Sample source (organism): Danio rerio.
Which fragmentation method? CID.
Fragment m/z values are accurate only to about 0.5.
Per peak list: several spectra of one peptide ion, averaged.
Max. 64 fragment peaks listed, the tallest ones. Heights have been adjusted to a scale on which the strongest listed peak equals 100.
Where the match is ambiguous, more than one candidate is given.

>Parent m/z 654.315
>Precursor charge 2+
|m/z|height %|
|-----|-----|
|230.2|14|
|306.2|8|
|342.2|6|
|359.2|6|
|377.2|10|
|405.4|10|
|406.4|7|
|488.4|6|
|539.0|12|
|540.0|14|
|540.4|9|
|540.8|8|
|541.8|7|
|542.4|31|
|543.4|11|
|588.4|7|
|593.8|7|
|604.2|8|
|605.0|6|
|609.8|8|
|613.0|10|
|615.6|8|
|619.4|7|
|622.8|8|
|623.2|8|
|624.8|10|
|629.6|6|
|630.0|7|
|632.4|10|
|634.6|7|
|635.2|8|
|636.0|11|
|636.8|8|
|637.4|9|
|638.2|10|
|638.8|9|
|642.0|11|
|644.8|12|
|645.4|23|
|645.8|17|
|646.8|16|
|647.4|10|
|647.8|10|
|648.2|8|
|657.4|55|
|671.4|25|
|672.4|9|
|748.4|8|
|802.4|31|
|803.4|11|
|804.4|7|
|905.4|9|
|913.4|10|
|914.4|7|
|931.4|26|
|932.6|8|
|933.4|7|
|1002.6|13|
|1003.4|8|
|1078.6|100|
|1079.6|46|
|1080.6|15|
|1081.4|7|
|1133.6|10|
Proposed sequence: TKFEMEHVMR
Posterior probability: 99%
Alternatives: nothing close
Molecular formula: C56H90N16O16S2; Calculated mass: 1306.6162 Da; Backbone bonds with an ion: 8 of 9
Fragment annotation: 230.2 b2 | 306.2 y2 | 359.2 b3-H2O | 377.2 b3 | 405.4 y3 | 488.4 b4-H2O | 540.0 y8^2 | 542.4 y4 | 543.4 y4 isotope | 619.4 b5-H2O | 637.4 b5 | 645.4 precursor-H2O^2 | 671.4 y5 | 672.4 y5 isotope | 748.4 b6-H2O | 802.4 y6 | 803.4 y6 isotope | 913.4 y7-H2O | 931.4 y7 | 932.6 y7 isotope | 1002.6 b8 | 1003.4 b8 isotope | 1078.6 y8 | 1079.6 y8 isotope | 1133.6 b9